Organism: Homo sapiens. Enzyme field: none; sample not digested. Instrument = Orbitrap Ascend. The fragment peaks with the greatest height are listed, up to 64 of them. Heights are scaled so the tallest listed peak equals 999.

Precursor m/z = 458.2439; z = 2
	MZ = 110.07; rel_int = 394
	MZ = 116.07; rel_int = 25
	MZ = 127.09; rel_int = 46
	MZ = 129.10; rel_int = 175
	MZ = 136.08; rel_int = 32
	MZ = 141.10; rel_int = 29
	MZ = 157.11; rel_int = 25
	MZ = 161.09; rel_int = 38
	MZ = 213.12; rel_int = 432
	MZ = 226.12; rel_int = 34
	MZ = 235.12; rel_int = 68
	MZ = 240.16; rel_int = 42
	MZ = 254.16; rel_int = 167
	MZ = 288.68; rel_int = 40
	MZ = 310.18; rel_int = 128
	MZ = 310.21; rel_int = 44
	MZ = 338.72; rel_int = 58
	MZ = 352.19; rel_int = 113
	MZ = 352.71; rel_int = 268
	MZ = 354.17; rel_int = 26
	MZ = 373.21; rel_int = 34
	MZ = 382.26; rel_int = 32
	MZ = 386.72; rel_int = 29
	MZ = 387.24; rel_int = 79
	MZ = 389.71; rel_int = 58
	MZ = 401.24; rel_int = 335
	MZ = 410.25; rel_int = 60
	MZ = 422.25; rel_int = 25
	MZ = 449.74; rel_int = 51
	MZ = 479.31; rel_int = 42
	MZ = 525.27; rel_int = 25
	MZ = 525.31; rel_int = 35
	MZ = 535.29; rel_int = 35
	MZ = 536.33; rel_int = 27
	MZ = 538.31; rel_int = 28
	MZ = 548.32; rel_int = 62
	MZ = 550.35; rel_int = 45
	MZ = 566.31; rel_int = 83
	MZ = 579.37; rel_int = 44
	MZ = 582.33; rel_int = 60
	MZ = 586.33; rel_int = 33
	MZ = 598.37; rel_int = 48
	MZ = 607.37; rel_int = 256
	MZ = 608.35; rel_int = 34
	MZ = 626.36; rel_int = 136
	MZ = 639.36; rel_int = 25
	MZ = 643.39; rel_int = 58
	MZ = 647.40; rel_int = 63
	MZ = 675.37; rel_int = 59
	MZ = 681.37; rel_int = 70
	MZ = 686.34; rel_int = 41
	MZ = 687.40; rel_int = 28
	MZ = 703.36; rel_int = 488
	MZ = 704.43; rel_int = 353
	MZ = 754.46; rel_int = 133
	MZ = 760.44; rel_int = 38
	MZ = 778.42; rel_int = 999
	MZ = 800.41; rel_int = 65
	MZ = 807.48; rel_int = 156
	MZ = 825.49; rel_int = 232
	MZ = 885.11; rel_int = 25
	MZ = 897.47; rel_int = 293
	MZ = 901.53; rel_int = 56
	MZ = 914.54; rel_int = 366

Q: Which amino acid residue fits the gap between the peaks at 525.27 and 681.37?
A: Gap of 156.10 observed, consistent with residue mass 156.10 for arginine (R).

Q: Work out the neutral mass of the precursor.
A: Take the m/z, subtract 1.00728, multiply what remains by 2, and you get 914.473 Da.

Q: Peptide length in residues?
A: Its length is 9 residues.

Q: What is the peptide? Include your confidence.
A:
* HPRPASGPP	98%

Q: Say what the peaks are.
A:
m/z 110.07: imm H
m/z 116.07: y1
m/z 213.12: y2
m/z 235.12: b2
m/z 352.19: b7++
m/z 373.21: b3-H2O
m/z 389.71: y8++
m/z 422.25: PRPA internal
m/z 525.27: y6
m/z 566.31: PRPASG internal
m/z 675.37: a7
m/z 681.37: y7
m/z 686.34: b7-NH3
m/z 703.36: b7
m/z 778.42: y8
m/z 800.41: b8
Likely interfering peptide: RPKPAGPPP/2 at m/z 458.77, with b2 254.16, y3 310.18, b3 382.26, b4 479.31, y6 535.29, b5 550.35, b6 607.37, y8 760.44